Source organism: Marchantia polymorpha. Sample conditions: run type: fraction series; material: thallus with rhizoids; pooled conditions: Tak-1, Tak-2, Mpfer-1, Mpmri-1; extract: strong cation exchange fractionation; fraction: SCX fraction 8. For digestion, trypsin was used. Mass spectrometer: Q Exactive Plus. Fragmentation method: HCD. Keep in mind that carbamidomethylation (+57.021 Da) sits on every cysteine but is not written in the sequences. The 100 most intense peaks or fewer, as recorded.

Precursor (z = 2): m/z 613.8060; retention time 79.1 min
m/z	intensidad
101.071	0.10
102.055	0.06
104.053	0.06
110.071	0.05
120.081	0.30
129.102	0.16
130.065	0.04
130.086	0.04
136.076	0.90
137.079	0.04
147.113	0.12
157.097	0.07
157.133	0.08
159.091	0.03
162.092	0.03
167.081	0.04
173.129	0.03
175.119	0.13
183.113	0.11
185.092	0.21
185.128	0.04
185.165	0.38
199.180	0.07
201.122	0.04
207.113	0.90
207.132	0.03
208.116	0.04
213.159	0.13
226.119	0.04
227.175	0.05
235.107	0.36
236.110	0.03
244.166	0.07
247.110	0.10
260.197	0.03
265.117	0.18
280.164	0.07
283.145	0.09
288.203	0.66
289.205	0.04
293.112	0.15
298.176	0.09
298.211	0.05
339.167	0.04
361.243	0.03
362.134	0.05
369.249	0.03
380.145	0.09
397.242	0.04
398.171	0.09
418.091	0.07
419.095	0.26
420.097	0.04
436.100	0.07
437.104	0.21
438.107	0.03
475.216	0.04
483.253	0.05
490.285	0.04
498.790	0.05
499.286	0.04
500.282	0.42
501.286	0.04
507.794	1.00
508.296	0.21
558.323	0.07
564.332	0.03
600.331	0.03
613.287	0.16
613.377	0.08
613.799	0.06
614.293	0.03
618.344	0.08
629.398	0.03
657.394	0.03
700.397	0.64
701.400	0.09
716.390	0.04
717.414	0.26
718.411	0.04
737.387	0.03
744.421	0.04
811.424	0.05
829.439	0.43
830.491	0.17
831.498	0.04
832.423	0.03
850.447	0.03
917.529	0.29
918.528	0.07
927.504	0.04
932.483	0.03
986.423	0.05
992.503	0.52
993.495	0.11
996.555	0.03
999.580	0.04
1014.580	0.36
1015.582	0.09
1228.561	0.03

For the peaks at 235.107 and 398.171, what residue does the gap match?
Peak-to-peak difference 163.064; matches tyrosine (Y), residue mass 163.063.

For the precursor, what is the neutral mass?
Taking the proton mass 1.00728 off the m/z and then multiplying by 2 gives 1225.597 Da.

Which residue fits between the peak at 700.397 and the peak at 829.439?
Difference 129.042, in line with glutamate (E) (residue mass 129.043).

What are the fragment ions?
{"136.076": "Y immonium", "207.113": "a2", "288.203": "y2", "700.397": "y6", "992.503": "y8", "829.439": "y7", "500.282": "y4", "235.107": "b2", "120.081": "F immonium", "265.117": "internal YE-CO", "293.112": "internal YE", "175.119": "y1", "183.113": "internal SL-H2O", "380.145": "internal YES", "398.171": "b3", "298.176": "internal SLP", "701.400": "y6 M+1", "280.164": "internal SLP-H2O", "102.055": "E immonium", "811.424": "y7-H2O", "362.134": "internal YES-H2O", "483.253": "y4-NH3", "137.079": "Y immonium M+1", "201.122": "internal SL", "501.286": "y4 M+1", "289.205": "y2 M+1", "208.116": "a2 M+1", "173.129": "internal SL-CO", "236.110": "b2 M+1"}

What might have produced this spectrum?
SFYESLPDLR
Confidence: 99%
Another precursor seems to contribute: VLPSIVQETLK (2+, m/z 613.87): y1 147.113, b2 213.159, y2 260.197, y3 361.243, b4 397.242, y4 490.285, y5 618.344, y6 717.414, y7 830.491, y8 917.529, y9 1014.580